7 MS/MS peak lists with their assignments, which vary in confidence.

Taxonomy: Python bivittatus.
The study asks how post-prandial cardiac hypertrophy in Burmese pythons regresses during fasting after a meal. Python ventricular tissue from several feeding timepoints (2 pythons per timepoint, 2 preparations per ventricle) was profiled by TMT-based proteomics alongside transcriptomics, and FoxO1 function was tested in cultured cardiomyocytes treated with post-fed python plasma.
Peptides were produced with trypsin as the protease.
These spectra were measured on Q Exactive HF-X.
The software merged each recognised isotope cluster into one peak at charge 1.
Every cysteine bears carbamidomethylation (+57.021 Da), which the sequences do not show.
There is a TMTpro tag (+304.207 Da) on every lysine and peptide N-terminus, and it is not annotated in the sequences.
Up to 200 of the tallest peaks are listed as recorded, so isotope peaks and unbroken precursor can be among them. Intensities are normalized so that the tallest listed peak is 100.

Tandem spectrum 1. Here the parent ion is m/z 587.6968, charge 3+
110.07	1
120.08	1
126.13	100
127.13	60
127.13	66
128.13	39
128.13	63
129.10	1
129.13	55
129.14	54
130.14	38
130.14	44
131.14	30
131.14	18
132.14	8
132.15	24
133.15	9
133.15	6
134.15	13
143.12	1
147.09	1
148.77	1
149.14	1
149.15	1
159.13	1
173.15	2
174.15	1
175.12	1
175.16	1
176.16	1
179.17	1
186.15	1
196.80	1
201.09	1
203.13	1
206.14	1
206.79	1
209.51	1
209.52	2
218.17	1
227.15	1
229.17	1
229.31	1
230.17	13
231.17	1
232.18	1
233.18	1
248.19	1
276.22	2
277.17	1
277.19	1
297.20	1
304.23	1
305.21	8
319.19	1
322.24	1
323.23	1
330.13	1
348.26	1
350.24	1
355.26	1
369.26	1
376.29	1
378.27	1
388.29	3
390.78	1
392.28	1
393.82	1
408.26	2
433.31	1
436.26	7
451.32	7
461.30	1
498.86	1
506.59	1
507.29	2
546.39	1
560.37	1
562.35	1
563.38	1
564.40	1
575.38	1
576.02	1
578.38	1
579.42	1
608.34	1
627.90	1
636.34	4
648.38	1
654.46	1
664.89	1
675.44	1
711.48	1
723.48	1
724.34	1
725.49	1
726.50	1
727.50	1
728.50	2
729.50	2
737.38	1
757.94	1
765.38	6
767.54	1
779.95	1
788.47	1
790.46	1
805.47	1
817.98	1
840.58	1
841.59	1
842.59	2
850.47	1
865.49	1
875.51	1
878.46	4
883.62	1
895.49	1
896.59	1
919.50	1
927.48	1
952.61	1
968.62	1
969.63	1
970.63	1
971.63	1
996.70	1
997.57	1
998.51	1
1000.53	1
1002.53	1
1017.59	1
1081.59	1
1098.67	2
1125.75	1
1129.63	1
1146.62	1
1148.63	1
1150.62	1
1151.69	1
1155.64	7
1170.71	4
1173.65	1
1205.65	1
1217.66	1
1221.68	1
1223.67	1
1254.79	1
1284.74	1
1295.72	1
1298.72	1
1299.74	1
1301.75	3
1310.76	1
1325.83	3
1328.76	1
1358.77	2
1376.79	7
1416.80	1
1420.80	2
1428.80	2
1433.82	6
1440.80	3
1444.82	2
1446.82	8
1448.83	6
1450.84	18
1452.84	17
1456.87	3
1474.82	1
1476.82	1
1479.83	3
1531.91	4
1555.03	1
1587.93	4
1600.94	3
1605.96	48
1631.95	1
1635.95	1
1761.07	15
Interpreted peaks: 451.32 (y1+); 564.40 (y2+); 996.70 (y3+); 498.86 (y3++); 1125.75 (y4+); 563.38 (y4++); 1254.79 (y5+); 627.90 (y5++); 507.29 (b2+); 636.34 (b3+); 765.38 (b4+); 1310.76 (b6+); 546.39 (y2-H2O+); 348.26 (a1+); 608.34 (a3+); 737.38 (a4+); 1761.07 (precursor+); 305.21 (cleaved tag); 126.13 (reporter ion); 127.13 (reporter ion); 127.13 (reporter ion); 128.13 (reporter ion); 128.13 (reporter ion); 129.13 (reporter ion); 129.14 (reporter ion); 130.14 (reporter ion); 130.14 (reporter ion); 131.14 (reporter ion); 131.14 (reporter ion); 132.14 (reporter ion); 132.15 (reporter ion); 133.15 (reporter ion); 133.15 (reporter ion); 134.15 (reporter ion)
ID: AMEEKIK (confidence 70%); or MAEEKIK (confidence 20%)
The peaks leave doubt about the order of one residue pair.

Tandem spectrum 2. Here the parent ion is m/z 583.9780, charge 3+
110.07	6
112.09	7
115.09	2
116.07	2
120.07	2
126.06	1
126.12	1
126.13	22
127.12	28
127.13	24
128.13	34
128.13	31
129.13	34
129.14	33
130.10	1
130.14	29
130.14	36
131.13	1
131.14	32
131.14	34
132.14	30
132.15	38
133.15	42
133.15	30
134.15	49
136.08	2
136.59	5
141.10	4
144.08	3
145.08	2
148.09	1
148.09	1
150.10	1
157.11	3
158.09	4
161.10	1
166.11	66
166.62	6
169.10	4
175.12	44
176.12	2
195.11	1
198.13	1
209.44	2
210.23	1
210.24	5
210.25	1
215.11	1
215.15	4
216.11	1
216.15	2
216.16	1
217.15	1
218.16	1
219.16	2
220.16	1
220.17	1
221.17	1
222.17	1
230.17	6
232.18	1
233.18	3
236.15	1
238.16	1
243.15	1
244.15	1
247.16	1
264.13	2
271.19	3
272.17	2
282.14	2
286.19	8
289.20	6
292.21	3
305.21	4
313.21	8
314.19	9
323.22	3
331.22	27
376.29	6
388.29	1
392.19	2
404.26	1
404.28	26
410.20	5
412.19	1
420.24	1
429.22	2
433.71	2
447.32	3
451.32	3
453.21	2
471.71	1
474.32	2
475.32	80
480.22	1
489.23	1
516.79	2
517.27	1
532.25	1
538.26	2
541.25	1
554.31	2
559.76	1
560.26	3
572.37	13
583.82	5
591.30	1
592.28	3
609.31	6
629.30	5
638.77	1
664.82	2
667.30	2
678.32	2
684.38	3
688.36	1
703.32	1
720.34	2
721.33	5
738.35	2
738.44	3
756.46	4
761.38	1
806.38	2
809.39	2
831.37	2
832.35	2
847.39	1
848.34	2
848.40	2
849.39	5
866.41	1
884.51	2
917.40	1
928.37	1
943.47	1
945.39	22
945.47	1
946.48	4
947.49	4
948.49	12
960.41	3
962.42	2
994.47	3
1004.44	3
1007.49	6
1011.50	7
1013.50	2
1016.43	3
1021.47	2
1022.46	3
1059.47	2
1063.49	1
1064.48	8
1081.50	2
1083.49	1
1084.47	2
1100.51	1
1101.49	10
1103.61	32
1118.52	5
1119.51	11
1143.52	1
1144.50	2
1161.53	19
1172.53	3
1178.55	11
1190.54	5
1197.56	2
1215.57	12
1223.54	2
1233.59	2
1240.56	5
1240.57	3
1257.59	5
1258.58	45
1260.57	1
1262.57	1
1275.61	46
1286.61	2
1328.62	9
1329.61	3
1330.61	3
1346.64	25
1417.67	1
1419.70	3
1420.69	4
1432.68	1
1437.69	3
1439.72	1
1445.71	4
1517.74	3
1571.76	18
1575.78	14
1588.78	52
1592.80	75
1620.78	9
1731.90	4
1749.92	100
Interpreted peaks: 175.12 (y1+); 331.22 (y2+); 166.11 (y2++); 609.31 (y4+); 738.35 (y5+); 866.41 (y6+); 433.71 (y6++); 994.47 (y7+); 1081.50 (y8+); 541.25 (y8++); 1178.55 (y9+); 1275.61 (y10+); 1346.64 (y11+); 404.28 (b1+); 475.32 (b2+); 572.37 (b3+); 756.46 (b5+); 884.51 (b6+); 1419.70 (b10+); 157.11 (y1-H2O+); 158.09 (y1-NH3+); 313.21 (y2-H2O+); 314.19 (y2-NH3+); 429.22 (y3-NH3+); 215.11 (y3-NH3++); 591.30 (y4-H2O+); 592.28 (y4-NH3+); 720.34 (y5-H2O+); 721.33 (y5-NH3+); 848.40 (y6-H2O+); 849.39 (y6-NH3+); 489.23 (y7-NH3++); 1063.49 (y8-H2O+); 1064.48 (y8-NH3+); 532.25 (y8-H2O++); 1161.53 (y9-NH3+); 1257.59 (y10-H2O+); 1258.58 (y10-NH3+); 629.30 (y10-H2O++); 1328.62 (y11-H2O+); 664.82 (y11-H2O++); 738.44 (b5-H2O+); 376.29 (a1+); 447.32 (a2+); 1749.92 (precursor+); 141.10 (int. AP-CO); 169.10 (int. AP); 195.11 (int. PP); 264.13 (int. PPS-H2O); 282.14 (int. PPS); 410.20 (int. PPSQ); 538.26 (int. PPSQQ); 667.30 (int. PPSQQE); 112.09 (imm(R-NH3)); 136.08 (imm(Y)); 305.21 (cleaved tag); 126.12 (reporter ion); 126.13 (reporter ion); 127.12 (reporter ion); 127.13 (reporter ion); 128.13 (reporter ion); 128.13 (reporter ion); 129.13 (reporter ion); 129.14 (reporter ion); 130.14 (reporter ion); 130.14 (reporter ion); 131.13 (reporter ion); 131.14 (reporter ion); 131.14 (reporter ion); 132.14 (reporter ion); 132.15 (reporter ion); 133.15 (reporter ion); 133.15 (reporter ion); 134.15 (reporter ion); 166.62 (y2++ 13C); 176.12 (y1+ 13C); 1329.61 (y11-H2O+ 13C); 1330.61 (y11-H2O+ 13C2)
ID: VAPPSQQEYDRR (confidence 99%)
Elemental formula: C69[13C]7H121N21[15N]2O24
Theoretical neutral mass: 1748.9130 Da
Precursor mass error: -0.5 ppm
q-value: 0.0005
Source protein: Epidermal growth factor receptor kinase substrate 8-like protein 2 (EPS8L2, A0A9F5N610)

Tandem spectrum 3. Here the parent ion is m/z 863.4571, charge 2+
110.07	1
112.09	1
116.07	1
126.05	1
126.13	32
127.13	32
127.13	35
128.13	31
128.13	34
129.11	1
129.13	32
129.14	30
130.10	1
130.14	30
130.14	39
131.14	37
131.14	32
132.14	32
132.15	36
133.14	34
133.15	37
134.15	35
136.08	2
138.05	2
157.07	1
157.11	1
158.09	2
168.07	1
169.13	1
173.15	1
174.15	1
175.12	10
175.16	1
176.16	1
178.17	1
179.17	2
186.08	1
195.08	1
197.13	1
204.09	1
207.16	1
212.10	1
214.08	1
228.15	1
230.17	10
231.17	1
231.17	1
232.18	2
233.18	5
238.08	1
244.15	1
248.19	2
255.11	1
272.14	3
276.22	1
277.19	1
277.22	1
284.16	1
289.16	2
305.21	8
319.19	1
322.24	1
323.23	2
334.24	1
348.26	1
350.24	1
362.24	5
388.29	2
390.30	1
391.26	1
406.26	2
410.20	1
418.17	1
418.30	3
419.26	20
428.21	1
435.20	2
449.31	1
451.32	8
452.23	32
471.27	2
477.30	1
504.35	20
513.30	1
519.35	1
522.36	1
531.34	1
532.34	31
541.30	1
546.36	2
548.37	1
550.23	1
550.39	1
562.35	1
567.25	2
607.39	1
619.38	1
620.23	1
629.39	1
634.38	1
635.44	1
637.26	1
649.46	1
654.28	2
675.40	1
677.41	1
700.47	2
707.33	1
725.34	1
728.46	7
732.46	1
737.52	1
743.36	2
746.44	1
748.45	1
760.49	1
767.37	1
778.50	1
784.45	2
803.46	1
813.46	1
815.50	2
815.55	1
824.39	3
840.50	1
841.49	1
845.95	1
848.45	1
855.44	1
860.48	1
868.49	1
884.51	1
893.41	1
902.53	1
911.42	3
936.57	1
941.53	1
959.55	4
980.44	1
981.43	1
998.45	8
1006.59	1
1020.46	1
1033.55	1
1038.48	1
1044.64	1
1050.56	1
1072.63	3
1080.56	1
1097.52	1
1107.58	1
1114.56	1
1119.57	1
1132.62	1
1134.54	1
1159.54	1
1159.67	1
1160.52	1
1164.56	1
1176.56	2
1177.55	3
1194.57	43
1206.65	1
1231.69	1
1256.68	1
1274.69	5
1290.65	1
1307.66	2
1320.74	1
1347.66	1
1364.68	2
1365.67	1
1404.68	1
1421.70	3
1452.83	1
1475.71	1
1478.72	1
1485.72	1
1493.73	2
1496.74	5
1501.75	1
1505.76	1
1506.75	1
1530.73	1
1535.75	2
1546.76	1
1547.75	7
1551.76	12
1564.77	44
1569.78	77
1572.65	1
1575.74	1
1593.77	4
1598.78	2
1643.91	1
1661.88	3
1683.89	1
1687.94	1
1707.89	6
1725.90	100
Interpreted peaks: 175.12 (y1+); 289.16 (y2+); 452.23 (y3+); 567.25 (y4+); 654.28 (y5+); 767.37 (y6+); 824.39 (y7+); 911.42 (y8+); 998.45 (y9+); 1097.52 (y10+); 1194.57 (y11+); 1307.66 (y12+); 1364.68 (y13+); 362.24 (b1+); 419.26 (b2+); 532.34 (b3+); 629.39 (b4+); 728.46 (b5+); 815.50 (b6+); 902.53 (b7+); 959.55 (b8+); 1072.63 (b9+); 1159.67 (b10+); 1274.69 (b11+); 157.11 (y1-H2O+); 158.09 (y1-NH3+); 272.14 (y2-NH3+); 435.20 (y3-NH3+); 550.23 (y4-NH3+); 637.26 (y5-NH3+); 893.41 (y8-H2O+); 980.44 (y9-H2O+); 981.43 (y9-NH3+); 1176.56 (y11-H2O+); 1177.55 (y11-NH3+); 1347.66 (y13-NH3+); 884.51 (b7-H2O+); 941.53 (b8-H2O+); 1256.68 (b11-H2O+); 334.24 (a1+); 391.26 (a2+); 504.35 (a3+); 700.47 (a5+); 1044.64 (a9+); 1725.90 (precursor+); 284.16 (int. PVS); 428.21 (int. PVSSG); 541.30 (int. PVSSGI); 112.09 (imm(R-NH3)); 129.11 (imm(R)); 136.08 (imm(Y)); 305.21 (cleaved tag); 126.13 (reporter ion); 127.13 (reporter ion); 127.13 (reporter ion); 128.13 (reporter ion); 128.13 (reporter ion); 129.13 (reporter ion); 129.14 (reporter ion); 130.14 (reporter ion); 130.14 (reporter ion); 131.14 (reporter ion); 131.14 (reporter ion); 132.14 (reporter ion); 132.15 (reporter ion); 133.14 (reporter ion); 133.15 (reporter ion); 134.15 (reporter ion)
ID: GGIPVSSGISDYNR (confidence 99%)
Elemental formula: C68[13C]7H121N19[15N]2O25
Theoretical neutral mass: 1724.9018 Da
Precursor mass error: -1.2 ppm
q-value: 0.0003
Source protein: Protein sidekick-2 isoform X1 (SDK2, A0A9F5MUD4)

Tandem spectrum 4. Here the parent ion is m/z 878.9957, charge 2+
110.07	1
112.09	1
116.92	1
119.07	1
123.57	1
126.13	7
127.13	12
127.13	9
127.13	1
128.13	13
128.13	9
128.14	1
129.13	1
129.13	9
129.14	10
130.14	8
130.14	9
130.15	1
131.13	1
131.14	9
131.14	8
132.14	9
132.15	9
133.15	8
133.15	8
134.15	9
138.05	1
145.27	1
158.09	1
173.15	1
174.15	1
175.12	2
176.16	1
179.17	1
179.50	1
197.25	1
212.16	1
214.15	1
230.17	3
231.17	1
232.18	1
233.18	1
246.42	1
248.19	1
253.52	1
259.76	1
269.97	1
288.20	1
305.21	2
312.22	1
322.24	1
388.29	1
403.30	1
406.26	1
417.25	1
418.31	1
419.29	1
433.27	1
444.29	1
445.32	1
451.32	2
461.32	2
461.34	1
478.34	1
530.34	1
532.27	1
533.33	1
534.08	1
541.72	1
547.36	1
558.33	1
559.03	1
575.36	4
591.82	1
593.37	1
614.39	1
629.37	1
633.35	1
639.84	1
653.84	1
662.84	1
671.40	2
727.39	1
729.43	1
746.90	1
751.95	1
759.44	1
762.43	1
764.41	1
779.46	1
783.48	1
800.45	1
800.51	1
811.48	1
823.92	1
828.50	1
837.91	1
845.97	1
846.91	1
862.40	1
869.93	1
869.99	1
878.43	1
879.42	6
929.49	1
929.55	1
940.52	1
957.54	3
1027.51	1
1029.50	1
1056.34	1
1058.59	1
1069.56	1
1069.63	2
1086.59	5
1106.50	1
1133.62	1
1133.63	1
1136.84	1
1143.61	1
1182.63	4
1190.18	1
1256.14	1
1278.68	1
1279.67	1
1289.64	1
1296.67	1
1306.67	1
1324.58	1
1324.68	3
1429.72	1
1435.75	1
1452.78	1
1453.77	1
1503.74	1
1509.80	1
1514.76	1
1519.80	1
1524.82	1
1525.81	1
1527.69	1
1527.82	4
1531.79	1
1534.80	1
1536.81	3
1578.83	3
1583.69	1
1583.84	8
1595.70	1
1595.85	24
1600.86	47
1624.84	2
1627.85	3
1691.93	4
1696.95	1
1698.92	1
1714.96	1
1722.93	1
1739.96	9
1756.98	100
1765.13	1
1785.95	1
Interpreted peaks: 451.32 (y1+); 614.39 (y2+); 671.40 (y3+); 800.45 (y4+); 929.49 (y5+); 1182.63 (y8+); 591.82 (y8++); 1296.67 (y9+); 461.32 (b1+); 575.36 (b2+); 729.43 (b4+); 828.50 (b5+); 957.54 (b6+); 1086.59 (b7+); 1143.61 (b8+); 1306.67 (b9+); 653.84 (b9++); 558.33 (b2-NH3+); 811.48 (b5-NH3+); 940.52 (b6-NH3+); 1069.56 (b7-NH3+); 1289.64 (b9-NH3+); 547.36 (a2+); 800.51 (a5+); 929.55 (a6+); 1058.59 (a7+); 1278.68 (a9+); 869.99 (precursor-H2O++); 1756.98 (precursor+); 112.09 (imm(R-NH3)); 305.21 (cleaved tag); 126.13 (reporter ion); 127.13 (reporter ion); 127.13 (reporter ion); 127.13 (reporter ion); 128.13 (reporter ion); 128.13 (reporter ion); 128.14 (reporter ion); 129.13 (reporter ion); 129.13 (reporter ion); 129.14 (reporter ion); 130.14 (reporter ion); 130.14 (reporter ion); 130.15 (reporter ion); 131.13 (reporter ion); 131.14 (reporter ion); 131.14 (reporter ion); 132.14 (reporter ion); 132.15 (reporter ion); 133.15 (reporter ion); 133.15 (reporter ion); 134.15 (reporter ion)
ID: RNPGVEEGYK (confidence 90%)
Elemental formula: C65[13C]14H127N17[15N]4O23
Theoretical neutral mass: 1755.9765 Da
Precursor mass error: +0.2 ppm
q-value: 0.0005
Source protein: Multifunctional protein ADE2 isoform X1 (PAICS, A0A9F2KTK4)

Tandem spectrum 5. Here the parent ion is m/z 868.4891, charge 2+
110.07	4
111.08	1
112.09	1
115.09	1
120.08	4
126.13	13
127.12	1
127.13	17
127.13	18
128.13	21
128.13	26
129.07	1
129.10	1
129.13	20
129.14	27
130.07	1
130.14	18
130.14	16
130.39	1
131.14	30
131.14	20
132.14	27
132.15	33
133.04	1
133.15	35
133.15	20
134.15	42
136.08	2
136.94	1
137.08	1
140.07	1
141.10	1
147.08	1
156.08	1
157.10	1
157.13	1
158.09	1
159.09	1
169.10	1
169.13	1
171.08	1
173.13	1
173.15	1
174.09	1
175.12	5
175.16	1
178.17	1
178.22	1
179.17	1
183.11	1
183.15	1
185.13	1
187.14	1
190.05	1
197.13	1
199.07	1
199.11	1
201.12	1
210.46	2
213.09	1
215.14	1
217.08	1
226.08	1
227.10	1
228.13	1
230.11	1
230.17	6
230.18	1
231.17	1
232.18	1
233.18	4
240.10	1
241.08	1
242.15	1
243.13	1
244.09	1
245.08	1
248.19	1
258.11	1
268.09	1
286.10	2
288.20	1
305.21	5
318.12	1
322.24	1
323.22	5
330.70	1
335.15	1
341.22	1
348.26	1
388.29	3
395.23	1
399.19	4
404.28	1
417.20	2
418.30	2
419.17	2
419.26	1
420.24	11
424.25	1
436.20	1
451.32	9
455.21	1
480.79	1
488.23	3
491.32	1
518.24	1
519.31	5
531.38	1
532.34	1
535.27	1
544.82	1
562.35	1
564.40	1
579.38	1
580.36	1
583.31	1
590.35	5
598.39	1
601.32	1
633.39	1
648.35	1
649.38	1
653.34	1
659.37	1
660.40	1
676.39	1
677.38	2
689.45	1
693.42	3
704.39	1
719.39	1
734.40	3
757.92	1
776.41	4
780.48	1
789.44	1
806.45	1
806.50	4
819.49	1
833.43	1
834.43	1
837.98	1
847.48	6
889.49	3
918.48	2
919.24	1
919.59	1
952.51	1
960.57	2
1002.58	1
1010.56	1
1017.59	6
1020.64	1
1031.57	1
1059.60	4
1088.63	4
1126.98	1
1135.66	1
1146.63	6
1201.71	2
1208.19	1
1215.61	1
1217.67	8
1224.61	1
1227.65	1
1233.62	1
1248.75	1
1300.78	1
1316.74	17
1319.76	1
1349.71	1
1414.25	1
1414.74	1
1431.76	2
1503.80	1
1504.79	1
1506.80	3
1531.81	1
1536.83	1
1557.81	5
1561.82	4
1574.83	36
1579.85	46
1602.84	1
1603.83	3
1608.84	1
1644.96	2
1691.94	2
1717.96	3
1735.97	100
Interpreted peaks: 175.12 (y1+); 335.15 (y2+); 436.20 (y3+); 535.27 (y4+); 648.35 (y5+); 719.39 (y6+); 776.41 (y7+); 889.49 (y8+); 1002.58 (y9+); 1059.60 (y10+); 1146.63 (y11+); 1217.67 (y12+); 1316.74 (y13+); 420.24 (b1+); 519.31 (b2+); 590.35 (b3+); 677.38 (b4+); 734.40 (b5+); 847.48 (b6+); 960.57 (b7+); 1017.59 (b8+); 1088.63 (b9+); 1201.71 (b10+); 1300.78 (b11+); 158.09 (y1-NH3+); 318.12 (y2-NH3+); 419.17 (y3-NH3+); 518.24 (y4-NH3+); 659.37 (b4-H2O+); 491.32 (a2+); 562.35 (a3+); 649.38 (a4+); 819.49 (a6+); 1735.97 (precursor+); 242.15 (int. IGA); 341.22 (int. GLIG); 112.09 (imm(R-NH3)); 133.04 (imm(C(cam))); 305.21 (cleaved tag); 126.13 (reporter ion); 127.12 (reporter ion); 127.13 (reporter ion); 127.13 (reporter ion); 128.13 (reporter ion); 128.13 (reporter ion); 129.13 (reporter ion); 129.14 (reporter ion); 130.14 (reporter ion); 130.14 (reporter ion); 131.14 (reporter ion); 131.14 (reporter ion); 132.14 (reporter ion); 132.15 (reporter ion); 133.15 (reporter ion); 133.15 (reporter ion); 134.15 (reporter ion)
ID: DVASGLIGALVTCR (confidence 99%)
Elemental formula: C68[13C]7H131N19[15N]2O23S
Theoretical neutral mass: 1734.9623 Da
Precursor mass error: +0.8 ppm
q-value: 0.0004
Source protein: Ceruloplasmin-like (LOC103065273, A0A9F2RBC3)

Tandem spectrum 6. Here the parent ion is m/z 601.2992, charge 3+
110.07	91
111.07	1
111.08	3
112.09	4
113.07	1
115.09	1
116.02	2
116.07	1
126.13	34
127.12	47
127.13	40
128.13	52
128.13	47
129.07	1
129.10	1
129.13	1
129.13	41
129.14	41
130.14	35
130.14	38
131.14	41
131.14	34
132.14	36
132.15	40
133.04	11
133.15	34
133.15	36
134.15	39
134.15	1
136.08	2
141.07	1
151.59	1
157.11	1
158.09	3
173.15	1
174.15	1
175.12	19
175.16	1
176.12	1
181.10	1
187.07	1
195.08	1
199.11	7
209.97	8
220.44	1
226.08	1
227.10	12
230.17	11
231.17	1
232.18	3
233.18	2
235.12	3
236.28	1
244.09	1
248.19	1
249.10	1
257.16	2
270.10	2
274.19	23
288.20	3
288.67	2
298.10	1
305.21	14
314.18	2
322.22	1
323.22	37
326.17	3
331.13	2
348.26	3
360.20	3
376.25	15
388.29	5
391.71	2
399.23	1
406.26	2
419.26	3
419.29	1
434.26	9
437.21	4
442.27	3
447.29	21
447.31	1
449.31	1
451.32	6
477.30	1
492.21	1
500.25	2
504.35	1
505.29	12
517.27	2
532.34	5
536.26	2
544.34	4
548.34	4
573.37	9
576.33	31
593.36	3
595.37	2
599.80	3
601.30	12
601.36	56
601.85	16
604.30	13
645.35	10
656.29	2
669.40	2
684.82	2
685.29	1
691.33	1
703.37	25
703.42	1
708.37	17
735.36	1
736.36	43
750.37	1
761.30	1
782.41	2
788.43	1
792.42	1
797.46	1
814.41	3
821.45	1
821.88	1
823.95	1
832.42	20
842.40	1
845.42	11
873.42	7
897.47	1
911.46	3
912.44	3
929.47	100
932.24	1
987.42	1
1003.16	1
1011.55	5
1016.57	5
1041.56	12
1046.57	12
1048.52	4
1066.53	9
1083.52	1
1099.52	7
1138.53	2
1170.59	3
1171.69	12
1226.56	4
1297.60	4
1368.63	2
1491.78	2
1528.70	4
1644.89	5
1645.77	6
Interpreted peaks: 175.12 (y1+); 274.19 (y2+); 517.27 (y4+); 604.30 (y5+); 703.37 (y6+); 832.42 (y7+); 929.47 (y8+); 1066.53 (y9+); 1226.56 (y10+); 1297.60 (y11+); 1368.63 (y12+); 684.82 (y12++); 434.26 (b1+); 505.29 (b2+); 576.33 (b3+); 736.36 (b4+); 873.42 (b5+); 437.21 (b5++); 1099.52 (b7+); 1528.70 (b11+); 157.11 (y1-H2O+); 158.09 (y1-NH3+); 257.16 (y2-NH3+); 500.25 (y4-NH3+); 814.41 (y7-H2O+); 911.46 (y8-H2O+); 912.44 (y8-NH3+); 1048.52 (y9-H2O+); 691.33 (b10-H2O++); 406.26 (a1+); 477.30 (a2+); 548.34 (a3+); 708.37 (a4+); 845.42 (a5+); 601.30 (precursor+++); 199.11 (int. PE-CO); 226.08 (int. NE-H2O); 227.10 (int. PE); 235.12 (int. HP); 244.09 (int. NE); 270.10 (int. CH-CO); 298.10 (int. CH); 326.17 (int. PEV); 331.13 (int. SNE); 656.29 (int. PEVSNE); 110.07 (imm(H)); 112.09 (imm(R-NH3)); 133.04 (imm(C(cam))); 305.21 (cleaved tag); 126.13 (reporter ion); 127.12 (reporter ion); 127.13 (reporter ion); 128.13 (reporter ion); 128.13 (reporter ion); 129.13 (reporter ion); 129.13 (reporter ion); 129.14 (reporter ion); 130.14 (reporter ion); 130.14 (reporter ion); 131.14 (reporter ion); 131.14 (reporter ion); 132.14 (reporter ion); 132.15 (reporter ion); 133.15 (reporter ion); 133.15 (reporter ion); 134.15 (reporter ion); 134.15 (reporter ion); 111.08 (imm(H) 13C); 176.12 (y1+ 13C)
ID: EAACHPEVSNEVR (confidence 99%)
Elemental formula: C68[13C]7H121N21[15N]2O26S
Theoretical neutral mass: 1800.8749 Da
Precursor mass error: +0.5 ppm
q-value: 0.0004
Source protein: Talin-1 isoform X1 (TLN1, A0A9F2WIY9)

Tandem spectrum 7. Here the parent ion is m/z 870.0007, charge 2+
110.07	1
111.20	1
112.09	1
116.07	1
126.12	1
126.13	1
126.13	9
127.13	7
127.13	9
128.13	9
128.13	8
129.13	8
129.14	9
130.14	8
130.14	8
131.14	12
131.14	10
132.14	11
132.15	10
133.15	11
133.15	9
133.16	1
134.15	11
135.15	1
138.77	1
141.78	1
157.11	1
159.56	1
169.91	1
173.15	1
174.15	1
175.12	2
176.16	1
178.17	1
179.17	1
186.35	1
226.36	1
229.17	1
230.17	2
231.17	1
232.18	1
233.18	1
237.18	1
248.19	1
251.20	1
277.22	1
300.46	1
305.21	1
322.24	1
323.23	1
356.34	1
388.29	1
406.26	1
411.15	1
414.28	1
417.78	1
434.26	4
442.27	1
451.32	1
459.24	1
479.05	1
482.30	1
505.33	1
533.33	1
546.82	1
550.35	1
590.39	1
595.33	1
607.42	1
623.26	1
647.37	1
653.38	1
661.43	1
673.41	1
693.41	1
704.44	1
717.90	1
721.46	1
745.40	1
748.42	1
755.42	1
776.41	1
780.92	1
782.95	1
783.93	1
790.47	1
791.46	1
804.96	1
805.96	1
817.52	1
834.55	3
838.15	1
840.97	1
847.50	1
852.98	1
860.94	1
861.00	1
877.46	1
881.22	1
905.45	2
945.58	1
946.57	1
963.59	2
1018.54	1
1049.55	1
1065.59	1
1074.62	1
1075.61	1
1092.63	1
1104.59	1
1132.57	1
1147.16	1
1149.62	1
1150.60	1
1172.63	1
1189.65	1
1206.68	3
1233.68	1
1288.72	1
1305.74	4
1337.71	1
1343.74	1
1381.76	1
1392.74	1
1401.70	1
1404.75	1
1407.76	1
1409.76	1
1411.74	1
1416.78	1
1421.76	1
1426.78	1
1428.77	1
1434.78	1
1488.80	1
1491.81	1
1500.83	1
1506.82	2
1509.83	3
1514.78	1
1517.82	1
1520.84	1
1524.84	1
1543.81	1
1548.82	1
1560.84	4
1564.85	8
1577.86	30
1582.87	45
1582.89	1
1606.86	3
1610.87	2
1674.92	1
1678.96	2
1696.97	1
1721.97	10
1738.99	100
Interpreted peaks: 175.12 (y1+); 607.42 (y2+); 721.46 (y3+); 834.55 (y4+); 417.78 (y4++); 963.59 (y5+); 482.30 (y5++); 1092.63 (y6+); 546.82 (y6++); 1206.68 (y7+); 1305.74 (y8+); 653.38 (y8++); 434.26 (b1+); 533.33 (b2+); 647.37 (b3+); 776.41 (b4+); 905.45 (b5+); 1018.54 (b6+); 1132.57 (b7+); 782.95 (b8++); 157.11 (y1-H2O+); 590.39 (y2-NH3+); 704.44 (y3-NH3+); 817.52 (y4-NH3+); 945.58 (y5-H2O+); 946.57 (y5-NH3+); 1074.62 (y6-H2O+); 1075.61 (y6-NH3+); 1189.65 (y7-NH3+); 595.33 (y7-NH3++); 1288.72 (y8-NH3+); 406.26 (a1+); 505.33 (a2+); 748.42 (a4+); 877.46 (a5+); 1104.59 (a7+); 861.00 (precursor-H2O++); 1738.99 (precursor+); 112.09 (imm(R-NH3)); 305.21 (cleaved tag); 126.12 (reporter ion); 126.13 (reporter ion); 126.13 (reporter ion); 127.13 (reporter ion); 127.13 (reporter ion); 128.13 (reporter ion); 128.13 (reporter ion); 129.13 (reporter ion); 129.14 (reporter ion); 130.14 (reporter ion); 130.14 (reporter ion); 131.14 (reporter ion); 131.14 (reporter ion); 132.14 (reporter ion); 132.15 (reporter ion); 133.15 (reporter ion); 133.15 (reporter ion); 133.16 (reporter ion); 134.15 (reporter ion); 135.15 (reporter ion)
ID: EVNEELNKR (confidence 90%)
Elemental formula: C62[13C]14H129N17[15N]4O24
Theoretical neutral mass: 1737.9870 Da
Precursor mass error: -0.1 ppm
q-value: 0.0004
Source protein: Large ribosomal subunit protein bL19m (MRPL19, A0A9F2RCV6)